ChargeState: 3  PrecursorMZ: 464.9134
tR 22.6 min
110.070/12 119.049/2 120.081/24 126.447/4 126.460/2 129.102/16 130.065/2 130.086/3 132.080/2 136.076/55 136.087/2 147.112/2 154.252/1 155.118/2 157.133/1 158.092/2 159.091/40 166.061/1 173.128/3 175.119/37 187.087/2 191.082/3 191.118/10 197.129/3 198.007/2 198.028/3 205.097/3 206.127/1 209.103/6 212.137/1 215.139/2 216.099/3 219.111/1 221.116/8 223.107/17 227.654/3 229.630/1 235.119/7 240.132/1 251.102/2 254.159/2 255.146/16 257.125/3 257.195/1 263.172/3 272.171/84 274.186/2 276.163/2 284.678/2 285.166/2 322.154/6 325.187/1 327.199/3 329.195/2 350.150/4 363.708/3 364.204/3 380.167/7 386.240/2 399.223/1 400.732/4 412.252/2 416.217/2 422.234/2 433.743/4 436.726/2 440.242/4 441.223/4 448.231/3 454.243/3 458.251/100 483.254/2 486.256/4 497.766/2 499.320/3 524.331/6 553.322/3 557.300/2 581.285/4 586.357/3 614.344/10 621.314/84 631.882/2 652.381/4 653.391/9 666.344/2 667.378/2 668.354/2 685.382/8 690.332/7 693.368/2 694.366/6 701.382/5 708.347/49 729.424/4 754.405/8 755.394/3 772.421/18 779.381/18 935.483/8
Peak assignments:
| m/z | ion |
|---|---|
| 129.102 | b2^2+ |
| 136.076 | immonium Y |
| 158.092 | y1-NH3 |
| 159.091 | immonium W |
| 175.119 | y1 |
| 221.116 | y3-NH3^2+ |
| 223.107 | int(SY-CO) |
| 229.630 | y3^2+ |
| 251.102 | int(SY) |
| 254.159 | y2-H2O |
| 255.146 | y2-NH3 |
| 257.195 | b2 |
| 272.171 | y2 |
| 322.154 | int(YW-CO) |
| 350.150 | int(YW) |
| 386.240 | b3 |
| 440.242 | y3-H2O |
| 441.223 | y3-NH3 |
| 458.251 | y3 |
| 486.256 | int(KELD) |
| 499.320 | b4 |
| 586.357 | a5 |
| 614.344 | b5 |
| 621.314 | y4 |
| 667.378 | b6-H2O |
| 668.354 | b6-NH3 |
| 685.382 | b6 |
| 690.332 | y5-H2O |
| 708.347 | y5 |
| 754.405 | b7-H2O |
| 755.394 | b7-NH3 |
| 772.421 | b7 |
| 779.381 | y6 |
| 935.483 | b8 |
Rank 1: KKELDASYWPR
Posterior probability: 99%
Mods: none; Molecular formula: C64H97N17O18; Calculated monoisotopic mass: 1391.7197 Da; Matched intensity: 74%; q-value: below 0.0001; Protein: CS domain-containing protein (SMACR_02474, A0A8S8ZKS4); Residues: 91-101; Precursor neutral mass: 1391.718 Da; Residues whose order the peaks leave open: none

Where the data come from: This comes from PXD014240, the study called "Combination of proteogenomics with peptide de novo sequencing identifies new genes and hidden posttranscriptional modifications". Organism: Sordaria macrospora. The peptides result from digestion with trypsin.